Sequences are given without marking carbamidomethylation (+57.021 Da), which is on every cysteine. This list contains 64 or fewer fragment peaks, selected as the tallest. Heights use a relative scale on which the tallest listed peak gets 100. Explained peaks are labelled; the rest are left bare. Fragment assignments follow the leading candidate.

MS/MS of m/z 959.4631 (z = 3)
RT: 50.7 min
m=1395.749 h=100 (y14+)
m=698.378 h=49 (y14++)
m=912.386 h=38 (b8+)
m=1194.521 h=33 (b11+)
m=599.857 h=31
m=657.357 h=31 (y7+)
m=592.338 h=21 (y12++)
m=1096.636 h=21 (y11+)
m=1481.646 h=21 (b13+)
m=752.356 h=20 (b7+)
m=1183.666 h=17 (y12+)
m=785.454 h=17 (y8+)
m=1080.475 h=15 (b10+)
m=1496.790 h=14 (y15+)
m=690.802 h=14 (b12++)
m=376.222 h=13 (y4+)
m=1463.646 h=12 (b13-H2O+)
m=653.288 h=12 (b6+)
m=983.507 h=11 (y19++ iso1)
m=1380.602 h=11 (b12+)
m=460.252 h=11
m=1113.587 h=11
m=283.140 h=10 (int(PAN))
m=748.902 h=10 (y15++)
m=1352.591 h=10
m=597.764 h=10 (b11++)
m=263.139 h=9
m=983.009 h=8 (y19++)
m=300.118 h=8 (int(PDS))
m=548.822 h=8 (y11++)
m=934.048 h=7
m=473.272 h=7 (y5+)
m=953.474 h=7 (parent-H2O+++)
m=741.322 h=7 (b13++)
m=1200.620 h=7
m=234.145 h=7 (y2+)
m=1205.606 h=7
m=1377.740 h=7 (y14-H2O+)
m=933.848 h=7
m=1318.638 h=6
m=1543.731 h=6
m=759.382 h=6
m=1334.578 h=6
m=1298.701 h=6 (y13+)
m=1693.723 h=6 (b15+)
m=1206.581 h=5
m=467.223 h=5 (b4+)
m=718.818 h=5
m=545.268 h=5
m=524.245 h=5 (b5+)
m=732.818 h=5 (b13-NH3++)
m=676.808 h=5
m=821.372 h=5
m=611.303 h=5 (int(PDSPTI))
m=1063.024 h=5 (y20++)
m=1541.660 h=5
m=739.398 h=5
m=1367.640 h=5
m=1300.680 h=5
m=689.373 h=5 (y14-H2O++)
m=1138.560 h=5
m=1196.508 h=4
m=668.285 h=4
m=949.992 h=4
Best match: VETHGEVCPANWTPDSPTIKPSPAASK
How sure: confident, 99%
Lower-ranked matches: -
Mods: only the fixed ones | Bond coverage: 17 of 26 | Taxon: Homo sapiens | Neutral mass: 2875.367 Da

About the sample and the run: The origin of the sample is Homo sapiens. Conditions of this sample: material: lung tissue; clinical group: lung adenocarcinoma tumor; method: nanoLC-MS/MS, Q Exactive Plus, data-dependent, label-free. Fragmented by HCD.